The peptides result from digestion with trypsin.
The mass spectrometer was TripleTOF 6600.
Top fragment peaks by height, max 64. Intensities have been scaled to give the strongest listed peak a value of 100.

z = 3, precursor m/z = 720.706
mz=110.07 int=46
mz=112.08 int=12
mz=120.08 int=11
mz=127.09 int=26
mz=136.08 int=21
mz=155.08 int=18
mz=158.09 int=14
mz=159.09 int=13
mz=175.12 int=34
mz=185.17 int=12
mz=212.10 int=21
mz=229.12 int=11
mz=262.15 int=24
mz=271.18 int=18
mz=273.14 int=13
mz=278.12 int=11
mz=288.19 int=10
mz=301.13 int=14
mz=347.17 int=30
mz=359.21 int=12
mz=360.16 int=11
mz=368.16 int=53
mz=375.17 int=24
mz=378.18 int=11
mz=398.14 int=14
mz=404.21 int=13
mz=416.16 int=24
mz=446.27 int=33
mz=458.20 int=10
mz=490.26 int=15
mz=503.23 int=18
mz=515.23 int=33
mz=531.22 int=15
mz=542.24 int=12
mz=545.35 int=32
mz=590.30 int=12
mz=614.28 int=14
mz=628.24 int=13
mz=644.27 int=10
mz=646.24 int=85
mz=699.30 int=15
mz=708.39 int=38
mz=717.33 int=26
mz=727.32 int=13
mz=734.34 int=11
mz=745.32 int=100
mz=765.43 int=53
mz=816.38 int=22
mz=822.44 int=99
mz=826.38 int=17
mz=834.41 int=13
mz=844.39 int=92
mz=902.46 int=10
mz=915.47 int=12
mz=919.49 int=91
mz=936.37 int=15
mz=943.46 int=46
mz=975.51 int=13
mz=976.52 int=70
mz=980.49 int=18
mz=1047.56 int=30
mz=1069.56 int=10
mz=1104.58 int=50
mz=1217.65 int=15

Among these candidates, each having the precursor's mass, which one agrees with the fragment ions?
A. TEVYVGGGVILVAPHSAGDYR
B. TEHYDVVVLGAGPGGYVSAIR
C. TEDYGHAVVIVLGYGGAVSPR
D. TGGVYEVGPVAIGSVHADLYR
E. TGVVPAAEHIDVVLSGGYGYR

Which one? B, TEHYDVVVLGAGPGGYVSAIR. For the b and y ions, the match counts are 2 for A, 16 for B, 3 for C, 1 for D and 3 for E.

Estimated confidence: 99%
Identified fragments: 745.32 [b6] | 822.44 [y8] | 844.39 [b7] | 919.49 [y9] | 646.24 [b5] | 976.52 [y10] | 765.43 [y7] | 368.16 [b3] | 1104.58 [y12] | 943.46 [b8] | 110.07 [immonium H] | 175.12 [y1] | 446.27 [y4] | 545.35 [y5] | 1047.56 [y11] | 717.33 [a6] | 375.17 [internal-PGGY] | 816.38 [a7] | 212.10 [internal-GPG] | 136.08 [immonium Y] | 271.18 [y2-NH3] | 503.23 [a4] | 826.38 [b7-H2O] | 531.22 [b4] | 1217.65 [y13] | 158.09 [y1-NH3] | 628.24 [b5-H2O] | 727.32 [b6-H2O] | 902.46 [y9-NH3]